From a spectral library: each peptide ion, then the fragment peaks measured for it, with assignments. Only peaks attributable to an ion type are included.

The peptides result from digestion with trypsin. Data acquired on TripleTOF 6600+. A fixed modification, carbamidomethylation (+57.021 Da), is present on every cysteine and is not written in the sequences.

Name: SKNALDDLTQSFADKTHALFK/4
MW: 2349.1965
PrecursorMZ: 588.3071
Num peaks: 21
120.082 22 imm. F
129.101 17 y1-H2O
216.130 11 b2
229.117 11 int(LD)
401.217 17 b4
478.306 17 y4
514.297 17 b5
615.350 17 y5
629.325 28 b6
687.852 35 y12-H2O++
688.365 33 y12-NH3++
744.363 72 b7
803.920 22 y14++
857.432 28 b8
861.463 22 y15++
909.946 17 y16-H2O++
941.456 11 b9-NH3
1264.670 100 y11
1392.739 33 y12
1493.772 83 y13
1836.910 17 y16
Reliability: 99%